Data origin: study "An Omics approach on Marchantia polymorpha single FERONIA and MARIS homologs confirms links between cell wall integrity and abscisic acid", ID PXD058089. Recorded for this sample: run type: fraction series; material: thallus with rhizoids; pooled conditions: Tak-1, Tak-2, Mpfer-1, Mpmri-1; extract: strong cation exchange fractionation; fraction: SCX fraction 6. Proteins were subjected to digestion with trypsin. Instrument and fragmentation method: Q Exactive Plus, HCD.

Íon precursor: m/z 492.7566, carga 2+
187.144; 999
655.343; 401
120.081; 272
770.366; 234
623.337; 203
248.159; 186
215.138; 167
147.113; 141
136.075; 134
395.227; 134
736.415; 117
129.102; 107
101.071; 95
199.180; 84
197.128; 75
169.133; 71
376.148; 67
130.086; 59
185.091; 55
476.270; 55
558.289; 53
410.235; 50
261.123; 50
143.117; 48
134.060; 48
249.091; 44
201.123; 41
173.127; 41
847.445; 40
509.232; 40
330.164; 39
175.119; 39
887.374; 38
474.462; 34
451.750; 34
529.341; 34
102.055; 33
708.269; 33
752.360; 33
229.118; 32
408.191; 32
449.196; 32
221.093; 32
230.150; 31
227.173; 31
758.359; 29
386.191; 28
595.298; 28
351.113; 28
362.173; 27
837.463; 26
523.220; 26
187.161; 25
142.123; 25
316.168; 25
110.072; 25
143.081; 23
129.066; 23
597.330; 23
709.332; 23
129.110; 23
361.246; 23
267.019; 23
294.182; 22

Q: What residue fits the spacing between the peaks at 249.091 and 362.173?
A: The separation is 113.082, consistent with leucine or isoleucine (L/I) at residue mass 113.084.

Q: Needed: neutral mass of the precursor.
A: The expression (m/z − 1.00728) × 2 evaluates to 983.499 Da.

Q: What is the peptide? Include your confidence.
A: M[Oxidation]TLFDITK
Estimated confidence: confident, 99%
Next best: nothing close

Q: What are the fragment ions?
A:
F immonium 120.081
y1-H2O 129.102
y1-NH3 130.086
y1 147.113
b2-CH4SO 185.091
a2 221.093
y2-H2O 230.150
y2 248.159
b2 249.091
int. DIT 330.164
y3 361.246
b3 362.173
y7-H2O++ 410.235
y4 476.270
y5 623.337
y6 736.415
y7 837.463

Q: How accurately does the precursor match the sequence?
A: Calculated m/z: 492.7572; error: -1.1 ppm.

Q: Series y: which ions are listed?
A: y1, y2, y3, y4, y5, y6 and y7.

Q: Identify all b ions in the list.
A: b2 and b3.